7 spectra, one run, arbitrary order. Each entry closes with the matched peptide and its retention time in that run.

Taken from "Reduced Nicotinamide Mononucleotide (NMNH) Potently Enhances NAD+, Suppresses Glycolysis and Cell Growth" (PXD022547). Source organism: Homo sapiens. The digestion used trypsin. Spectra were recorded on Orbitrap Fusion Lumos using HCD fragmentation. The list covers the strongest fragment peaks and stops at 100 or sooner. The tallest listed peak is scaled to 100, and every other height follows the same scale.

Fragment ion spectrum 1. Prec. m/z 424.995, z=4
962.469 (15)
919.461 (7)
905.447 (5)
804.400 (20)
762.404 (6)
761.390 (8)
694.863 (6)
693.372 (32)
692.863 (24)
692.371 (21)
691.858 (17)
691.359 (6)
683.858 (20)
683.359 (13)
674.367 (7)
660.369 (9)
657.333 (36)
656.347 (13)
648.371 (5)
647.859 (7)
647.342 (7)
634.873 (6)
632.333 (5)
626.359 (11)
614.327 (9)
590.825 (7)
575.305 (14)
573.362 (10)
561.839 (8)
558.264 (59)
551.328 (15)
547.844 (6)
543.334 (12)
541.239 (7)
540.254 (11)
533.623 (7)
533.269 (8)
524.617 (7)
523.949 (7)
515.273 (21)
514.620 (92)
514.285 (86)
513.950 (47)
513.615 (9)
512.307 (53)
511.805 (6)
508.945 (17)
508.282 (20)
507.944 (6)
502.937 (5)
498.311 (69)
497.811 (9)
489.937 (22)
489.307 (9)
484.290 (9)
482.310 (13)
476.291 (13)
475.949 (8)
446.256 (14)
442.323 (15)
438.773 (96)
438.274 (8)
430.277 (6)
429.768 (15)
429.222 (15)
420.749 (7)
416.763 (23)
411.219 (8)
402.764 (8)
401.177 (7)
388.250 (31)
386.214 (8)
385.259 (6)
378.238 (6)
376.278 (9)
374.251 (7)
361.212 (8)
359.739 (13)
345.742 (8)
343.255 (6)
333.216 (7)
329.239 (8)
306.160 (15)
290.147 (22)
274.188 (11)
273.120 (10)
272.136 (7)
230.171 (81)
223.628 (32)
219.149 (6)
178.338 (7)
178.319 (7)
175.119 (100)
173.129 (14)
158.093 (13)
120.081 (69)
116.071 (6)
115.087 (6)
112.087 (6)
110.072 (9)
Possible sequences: {"[+229.1629]-MK[+229.1629]GTFVERDR": "very strong"}
Peak assignments:
175.12 → y1+
438.77 → b4++
230.17 → tag ion
120.08 → Imm-F
558.26 → y4-NH3+
512.31 → b5++
657.33 → y5-NH3+
223.63 → y3++
388.25 → b3++
290.15 → y2+
804.40 → y6-NH3+
962.47 → y8-NH3+
429.22 → y3-NH3+
429.77 → b4-H2O++
446.26 → y9+++
158.09 → y1-NH3+
656.35 → y5-H2O+
359.74 → b2++
626.36 → b7++
273.12 → y2-NH3+
660.37 → y9-NH3++
561.84 → b6++
361.21 → b1+
411.22 → y6++
674.37 → y5+
333.22 → a1+
272.14 → y2-H2O+
401.18 → int. ERD
112.09 → Imm-R-NH3
905.45 → y7-NH3+
RT (min): 29.1

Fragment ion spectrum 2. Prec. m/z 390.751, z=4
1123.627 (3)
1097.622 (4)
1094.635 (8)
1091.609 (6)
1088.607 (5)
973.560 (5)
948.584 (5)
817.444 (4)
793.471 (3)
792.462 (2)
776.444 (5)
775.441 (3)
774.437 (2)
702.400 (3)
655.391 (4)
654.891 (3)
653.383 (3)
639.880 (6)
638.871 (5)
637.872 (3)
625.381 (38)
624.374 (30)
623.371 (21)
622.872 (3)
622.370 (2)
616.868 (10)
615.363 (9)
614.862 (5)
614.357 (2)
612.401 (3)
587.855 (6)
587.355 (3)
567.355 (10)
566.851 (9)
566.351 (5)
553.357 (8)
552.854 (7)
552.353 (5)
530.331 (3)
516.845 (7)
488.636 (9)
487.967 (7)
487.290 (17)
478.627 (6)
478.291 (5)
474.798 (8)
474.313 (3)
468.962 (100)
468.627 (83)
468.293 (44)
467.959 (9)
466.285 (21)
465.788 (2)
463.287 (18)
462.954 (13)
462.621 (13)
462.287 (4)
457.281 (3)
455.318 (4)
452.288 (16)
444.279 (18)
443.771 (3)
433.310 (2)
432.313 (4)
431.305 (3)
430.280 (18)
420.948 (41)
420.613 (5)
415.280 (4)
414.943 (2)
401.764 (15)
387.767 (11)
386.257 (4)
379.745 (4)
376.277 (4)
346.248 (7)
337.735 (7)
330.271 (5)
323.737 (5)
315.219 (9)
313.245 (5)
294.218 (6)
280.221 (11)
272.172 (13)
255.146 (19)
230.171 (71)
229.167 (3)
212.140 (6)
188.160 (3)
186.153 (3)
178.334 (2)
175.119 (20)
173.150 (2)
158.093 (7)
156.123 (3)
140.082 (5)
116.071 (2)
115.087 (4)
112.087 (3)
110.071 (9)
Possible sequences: {"[+229.1629]-K[+229.1629]SQEK[+229.1629]PR": "very strong"}
Peak assignments:
230.17 → tag ion
466.29 → b4++
175.12 → y1+
255.15 → y2-NH3+
430.28 → b5+++
487.29 → y6++
401.76 → b3++
272.17 → y2+
315.22 → y3++
158.09 → y1-NH3+
337.74 → b2++
294.22 → b1++
973.56 → y6+
379.75 → y4++
443.77 → y5++
457.28 → b4-H2O++
112.09 → Imm-R-NH3
612.40 → y3-NH3+
RT (min): 18.8

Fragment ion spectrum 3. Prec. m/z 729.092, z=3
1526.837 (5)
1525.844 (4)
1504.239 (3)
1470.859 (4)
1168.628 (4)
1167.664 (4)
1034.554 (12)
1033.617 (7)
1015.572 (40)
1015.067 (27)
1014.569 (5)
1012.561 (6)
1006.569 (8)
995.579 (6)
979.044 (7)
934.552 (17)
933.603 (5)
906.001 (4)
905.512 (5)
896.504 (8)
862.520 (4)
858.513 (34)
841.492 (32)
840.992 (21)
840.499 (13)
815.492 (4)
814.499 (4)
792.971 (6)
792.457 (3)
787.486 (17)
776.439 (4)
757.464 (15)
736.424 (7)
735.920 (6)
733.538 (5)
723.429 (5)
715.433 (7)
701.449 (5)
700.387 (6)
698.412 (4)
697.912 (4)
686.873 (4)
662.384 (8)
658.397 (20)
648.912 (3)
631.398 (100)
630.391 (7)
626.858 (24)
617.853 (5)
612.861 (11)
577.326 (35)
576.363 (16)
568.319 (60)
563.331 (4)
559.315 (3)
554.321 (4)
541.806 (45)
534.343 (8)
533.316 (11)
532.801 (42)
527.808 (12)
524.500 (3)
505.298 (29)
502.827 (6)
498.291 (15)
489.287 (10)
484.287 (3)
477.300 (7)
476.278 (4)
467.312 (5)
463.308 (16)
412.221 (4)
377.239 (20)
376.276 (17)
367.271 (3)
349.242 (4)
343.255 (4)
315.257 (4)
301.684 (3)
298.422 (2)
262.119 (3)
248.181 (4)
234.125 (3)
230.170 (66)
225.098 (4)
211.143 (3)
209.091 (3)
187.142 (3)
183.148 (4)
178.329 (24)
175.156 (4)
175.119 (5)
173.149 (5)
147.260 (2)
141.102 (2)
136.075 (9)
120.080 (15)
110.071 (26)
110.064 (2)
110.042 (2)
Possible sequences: {"[+229.1629]-FQPLFGDFAAEK[+229.1629]K[+229.1629]": "very strong"}
Peak assignments:
230.17 → tag ion
841.49 → y11++ 13C
505.30 → b2+
840.99 → y11++
377.24 → b1+
376.28 → y1+
576.36 → y6++
120.08 → Imm-F
1034.55 → b7+
896.50 → b12-H2O++
662.38 → y8++
477.30 → a2+
715.43 → b4+
736.42 → y9++ 13C
502.83 → y5++
735.92 → y9++
933.60 → y4+
467.31 → y4++
723.43 → p-NH3+++
733.54 → y2+
905.51 → b12++
349.24 → a1+
1470.86 → y9+
698.41 → b4-NH3+
367.27 → y2++
792.46 → y10++
Likely also present: [+229.1629]-ILSDVTHSAVFGVPASK[+229.1629]/3 at m/z 729.43, with y2+ 463.31, y3+ 534.34, y4+ 631.40, b4+ 658.40, b5+ 757.46, y6+ 787.49, b6+ 858.51, y7+ 934.55, b7+ 995.58
RT (min): 73.5

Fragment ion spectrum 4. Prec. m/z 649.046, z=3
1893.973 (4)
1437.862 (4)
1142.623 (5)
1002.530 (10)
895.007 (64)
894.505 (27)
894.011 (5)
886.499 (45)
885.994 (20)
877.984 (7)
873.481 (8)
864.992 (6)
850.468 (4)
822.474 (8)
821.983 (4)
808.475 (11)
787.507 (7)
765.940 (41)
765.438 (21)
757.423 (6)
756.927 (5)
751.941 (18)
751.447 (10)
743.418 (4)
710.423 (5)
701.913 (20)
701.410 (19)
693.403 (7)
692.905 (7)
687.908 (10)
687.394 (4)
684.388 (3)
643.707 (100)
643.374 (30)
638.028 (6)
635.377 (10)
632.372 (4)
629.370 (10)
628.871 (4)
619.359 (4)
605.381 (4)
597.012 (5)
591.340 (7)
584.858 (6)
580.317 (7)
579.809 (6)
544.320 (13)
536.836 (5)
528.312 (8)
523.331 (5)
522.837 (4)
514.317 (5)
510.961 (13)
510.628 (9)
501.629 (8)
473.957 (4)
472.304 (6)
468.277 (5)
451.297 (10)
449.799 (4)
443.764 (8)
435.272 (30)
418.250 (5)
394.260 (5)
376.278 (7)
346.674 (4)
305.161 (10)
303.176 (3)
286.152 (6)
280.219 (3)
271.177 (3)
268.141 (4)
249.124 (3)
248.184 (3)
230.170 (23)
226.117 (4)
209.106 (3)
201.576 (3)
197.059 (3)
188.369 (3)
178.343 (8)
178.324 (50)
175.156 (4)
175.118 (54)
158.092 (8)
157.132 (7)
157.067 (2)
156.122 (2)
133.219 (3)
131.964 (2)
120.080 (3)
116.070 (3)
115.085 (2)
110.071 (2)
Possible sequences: {"[+229.1629]-K[+229.1629]AERELSEQIQR": "very strong"}
Peak assignments:
175.12 → y1+
643.37 → p-NH3+++
230.17 → tag ion
765.44 → b9++
885.99 → b11++
701.91 → b8++ 13C
701.41 → b8++
544.32 → y4+
1002.53 → y8+
873.48 → y7+
528.31 → b5-NH3++
158.09 → y1-NH3+
693.40 → b8-NH3++ 13C
787.51 → b3+
692.91 → b8-NH3++
286.15 → y2-NH3+
584.86 → b6-NH3++
757.42 → b9-NH3++ 13C
472.30 → b4++
579.81 → y9++
394.26 → b3++
536.84 → b5++
756.93 → b9-NH3++
821.98 → b10++
303.18 → y2+
RT (min): 29.8

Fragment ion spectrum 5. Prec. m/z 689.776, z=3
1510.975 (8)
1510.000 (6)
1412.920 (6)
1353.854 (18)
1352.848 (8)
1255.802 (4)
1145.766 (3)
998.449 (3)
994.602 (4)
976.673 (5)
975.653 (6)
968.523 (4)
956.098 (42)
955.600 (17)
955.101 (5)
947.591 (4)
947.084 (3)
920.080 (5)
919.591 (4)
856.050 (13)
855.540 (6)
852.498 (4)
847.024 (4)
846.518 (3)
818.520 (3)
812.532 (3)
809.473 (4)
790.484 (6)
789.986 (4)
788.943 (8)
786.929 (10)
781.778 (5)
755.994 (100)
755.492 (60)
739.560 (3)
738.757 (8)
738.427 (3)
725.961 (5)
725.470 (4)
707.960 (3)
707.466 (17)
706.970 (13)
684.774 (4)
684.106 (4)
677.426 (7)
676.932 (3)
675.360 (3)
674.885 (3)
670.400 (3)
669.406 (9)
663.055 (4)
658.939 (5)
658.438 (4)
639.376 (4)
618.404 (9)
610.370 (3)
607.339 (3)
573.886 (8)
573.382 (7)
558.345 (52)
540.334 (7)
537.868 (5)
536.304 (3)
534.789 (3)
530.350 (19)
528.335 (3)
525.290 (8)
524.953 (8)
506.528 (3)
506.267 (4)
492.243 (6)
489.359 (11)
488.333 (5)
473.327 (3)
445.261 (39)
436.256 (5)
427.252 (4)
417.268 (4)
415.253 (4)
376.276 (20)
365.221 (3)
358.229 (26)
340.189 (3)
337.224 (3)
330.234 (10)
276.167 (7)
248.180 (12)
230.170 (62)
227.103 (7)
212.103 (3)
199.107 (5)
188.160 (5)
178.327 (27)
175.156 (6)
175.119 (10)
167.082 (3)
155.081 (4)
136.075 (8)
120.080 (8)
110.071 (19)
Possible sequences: {"[+229.1629]-QSLPPGLAVK[+229.1629]ELK[+229.1629]": "very strong"}
Peak assignments:
755.99 → y10++ 13C
230.17 → tag ion
755.49 → y10++
558.35 → b3+
445.26 → b2+
358.23 → b1+
376.28 → y1+
530.35 → a3+
707.47 → y9++ 13C
706.97 → y9++
489.36 → y2+
330.23 → a1+
618.40 → y3+
573.89 → y6++ 13C
540.33 → b3-H2O+
573.38 → y6++
855.54 → y12++
790.48 → b11++ 13C
975.65 → y4+
1412.92 → y9+
488.33 → y4++
537.87 → y5++
436.26 → int. PPGLA
658.94 → y8++ 13C
847.02 → b12++ 13C
809.47 → b6+
417.27 → a2+
725.47 → b10++
658.44 → y8++
789.99 → b11++
427.25 → b2-H2O+
684.11 → p-NH3+++
1145.77 → y6+
846.52 → b12++
RT (min): 59.7

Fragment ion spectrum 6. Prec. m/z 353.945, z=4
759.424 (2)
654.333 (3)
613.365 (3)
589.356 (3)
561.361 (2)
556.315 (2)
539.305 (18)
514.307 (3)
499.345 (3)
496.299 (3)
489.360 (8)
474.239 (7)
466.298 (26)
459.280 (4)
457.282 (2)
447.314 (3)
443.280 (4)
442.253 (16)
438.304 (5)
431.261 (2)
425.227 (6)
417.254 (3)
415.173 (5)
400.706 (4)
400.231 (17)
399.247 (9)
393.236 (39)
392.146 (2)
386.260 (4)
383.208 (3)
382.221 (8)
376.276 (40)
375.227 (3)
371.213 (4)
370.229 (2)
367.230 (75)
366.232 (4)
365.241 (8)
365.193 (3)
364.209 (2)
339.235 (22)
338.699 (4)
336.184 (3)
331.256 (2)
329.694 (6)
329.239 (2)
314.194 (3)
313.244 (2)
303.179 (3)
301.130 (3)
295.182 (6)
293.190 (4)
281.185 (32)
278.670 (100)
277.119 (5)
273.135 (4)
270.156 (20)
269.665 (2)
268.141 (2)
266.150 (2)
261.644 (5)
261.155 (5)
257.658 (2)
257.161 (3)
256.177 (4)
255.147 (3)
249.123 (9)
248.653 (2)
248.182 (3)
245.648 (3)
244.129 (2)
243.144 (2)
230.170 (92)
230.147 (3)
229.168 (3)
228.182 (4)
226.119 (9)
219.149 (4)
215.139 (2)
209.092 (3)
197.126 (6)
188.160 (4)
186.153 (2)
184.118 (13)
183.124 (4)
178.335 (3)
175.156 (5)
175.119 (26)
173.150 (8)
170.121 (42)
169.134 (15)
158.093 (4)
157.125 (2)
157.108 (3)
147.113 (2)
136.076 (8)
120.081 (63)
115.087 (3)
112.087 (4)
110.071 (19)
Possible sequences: {"[+229.1629]-HVFEDPQRR": "very strong"}
Peak assignments:
278.67 → y4++
230.17 → tag ion
367.23 → b1+
120.08 → Imm-F
466.30 → b2+
175.12 → y1+
339.24 → a1+
270.16 → y4-NH3++
110.07 → Imm-H
539.31 → y4-NH3+
442.25 → y3-NH3+
184.12 → b1++
249.12 → int. FE-CO
226.12 → int. PQ
382.22 → int. PQR
474.24 → y7++
438.30 → a2+
277.12 → int. FE
112.09 → Imm-R-NH3
459.28 → y3+
400.71 → y6++
158.09 → y1-NH3+
314.19 → y2-NH3+
336.18 → y5++
613.37 → b3+
157.11 → y1-H2O+
654.33 → y5-NH3+
392.15 → int. FED
RT (min): 21.0

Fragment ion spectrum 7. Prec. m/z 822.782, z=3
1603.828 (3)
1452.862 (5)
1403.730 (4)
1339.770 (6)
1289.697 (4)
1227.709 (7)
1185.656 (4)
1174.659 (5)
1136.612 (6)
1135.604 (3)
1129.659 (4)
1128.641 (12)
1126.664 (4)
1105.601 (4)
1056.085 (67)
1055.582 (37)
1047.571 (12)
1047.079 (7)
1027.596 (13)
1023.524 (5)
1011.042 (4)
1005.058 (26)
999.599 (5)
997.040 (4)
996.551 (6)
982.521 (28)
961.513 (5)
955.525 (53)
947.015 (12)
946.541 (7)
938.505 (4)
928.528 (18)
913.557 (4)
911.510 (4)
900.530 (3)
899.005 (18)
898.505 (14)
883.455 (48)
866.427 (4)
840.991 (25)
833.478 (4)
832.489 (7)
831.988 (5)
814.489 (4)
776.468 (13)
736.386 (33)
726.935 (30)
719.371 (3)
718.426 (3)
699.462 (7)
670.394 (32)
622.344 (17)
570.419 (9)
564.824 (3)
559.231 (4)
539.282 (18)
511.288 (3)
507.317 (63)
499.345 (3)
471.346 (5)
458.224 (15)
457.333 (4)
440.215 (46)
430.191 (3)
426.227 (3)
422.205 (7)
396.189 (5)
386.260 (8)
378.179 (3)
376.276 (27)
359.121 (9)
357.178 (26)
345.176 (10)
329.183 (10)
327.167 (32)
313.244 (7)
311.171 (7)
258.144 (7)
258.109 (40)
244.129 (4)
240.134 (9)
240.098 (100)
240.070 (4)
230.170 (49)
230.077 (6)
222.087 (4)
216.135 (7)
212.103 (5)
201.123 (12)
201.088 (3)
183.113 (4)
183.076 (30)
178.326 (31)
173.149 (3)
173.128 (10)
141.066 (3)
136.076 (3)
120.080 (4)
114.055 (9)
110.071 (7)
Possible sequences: {"[+42.0106]-ASGVTVNDEVIK[+229.1629]VFNDMK[+229.1629]": "very strong"}
Peak assignments:
240.10 → b3-H2O+
1056.09 → y14++ 13C
507.32 → y2+
955.53 → y12++
230.17 → tag ion
883.46 → y5+
440.22 → b5-H2O+
258.11 → b3+
1055.58 → y14++
736.39 → y4+
670.39 → y7++
183.08 → b2-H2O+
726.94 → y8++
982.52 → y6+
376.28 → y1+
357.18 → b4+
1005.06 → y13++
840.99 → y10++
899.01 → y11++ 13C
539.28 → b6-H2O+
622.34 → y3+
458.22 → b5+
898.51 → y11++
776.47 → y9++
947.02 → y12-NH3++
201.12 → int. VT
173.13 → int. VT-CO
329.18 → a4+
345.18 → int. SGVT
570.42 → int. VIK[+229.1629]
240.13 → int. GVT-H2O
114.06 → b1+
359.12 → int. NDE
1047.08 → y14-NH3++
258.14 → int. GVT
699.46 → int. EVIK[+229.1629]
832.49 → y10-H2O++ 13C
996.55 → y13-NH3++
1339.77 → y7+
230.08 → int. ND
471.35 → int. IK[+229.1629]
831.99 → y10-H2O++
1452.86 → y8+
120.08 → Imm-F
457.33 → int. K[+229.1629]V
183.11 → int. VT-H2O
244.13 → int. SGV
866.43 → y5-NH3+
718.43 → y8-NH3++
430.19 → int. TVND
201.09 → b2+
RT (min): 95.2